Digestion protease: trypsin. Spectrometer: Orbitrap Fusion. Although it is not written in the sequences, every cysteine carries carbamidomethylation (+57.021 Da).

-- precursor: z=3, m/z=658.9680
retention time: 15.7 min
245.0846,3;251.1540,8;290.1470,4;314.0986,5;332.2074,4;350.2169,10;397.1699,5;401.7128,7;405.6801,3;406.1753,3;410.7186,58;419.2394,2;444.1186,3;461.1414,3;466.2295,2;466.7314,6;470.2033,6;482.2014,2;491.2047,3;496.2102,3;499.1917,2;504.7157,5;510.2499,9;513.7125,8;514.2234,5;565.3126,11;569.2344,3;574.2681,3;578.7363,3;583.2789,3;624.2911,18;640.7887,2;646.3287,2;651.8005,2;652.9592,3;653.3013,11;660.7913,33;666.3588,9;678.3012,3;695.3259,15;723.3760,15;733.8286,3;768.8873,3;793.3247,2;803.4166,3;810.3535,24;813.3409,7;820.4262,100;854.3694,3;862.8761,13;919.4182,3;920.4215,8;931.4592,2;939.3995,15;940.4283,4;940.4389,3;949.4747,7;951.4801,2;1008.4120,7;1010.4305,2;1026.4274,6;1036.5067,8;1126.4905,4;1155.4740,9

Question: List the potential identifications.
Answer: HLVCNADESEPGTFKDR
Conf.: secure

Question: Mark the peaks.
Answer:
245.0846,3 ?;251.1540,8 b2;290.1470,4 y2;314.0986,5 ?;332.2074,4 b3-H2O;350.2169,10 b3;397.1699,5 b7-NH3 2+;401.7128,7 y7-H2O 2+;405.6801,3 b7 2+;406.1753,3 ?;410.7186,58 y7 2+;419.2394,2 ?;444.1186,3 ?;461.1414,3 internal-CNAD;466.2295,2 y8-H2O 2+;466.7314,6 y8-NH3 2+;470.2033,6 b8 2+;482.2014,2 ?;491.2047,3 ?;496.2102,3 ?;499.1917,2 ?;504.7157,5 b9-H2O 2+;510.2499,9 b4;513.7125,8 b9 2+;514.2234,5 ?;565.3126,11 y4;569.2344,3 b10-H2O 2+;574.2681,3 y10-H2O 2+;578.7363,3 ?;583.2789,3 y10 2+;624.2911,18 b5;640.7887,2 y11 2+;646.3287,2 ?;651.8005,2 ?;652.9592,3 p-H2O 3+;653.3013,11 p-NH3 3+;660.7913,33 ?;666.3588,9 y5;678.3012,3 b6-NH3;695.3259,15 b6;723.3760,15 y6;733.8286,3 ?;768.8873,3 ?;793.3247,2 b7-NH3;803.4166,3 y7-NH3;810.3535,24 b7;813.3409,7 y14 2+;820.4262,100 y7;854.3694,3 y15-NH3 2+;862.8761,13 y15 2+;919.4182,3 y16 2+;920.4215,8 ?;931.4592,2 y8-H2O;939.3995,15 b8;940.4283,4 ?;940.4389,3 ?;949.4747,7 y8;951.4801,2 ?;1008.4120,7 b9-H2O;1010.4305,2 ?;1026.4274,6 b9;1036.5067,8 y9;1126.4905,4 ?;1155.4740,9 b10

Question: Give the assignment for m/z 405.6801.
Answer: m/z 405.6801 is labelled b7 2+, which refers to the first 7 residues (HLVCNAD), charge 2+.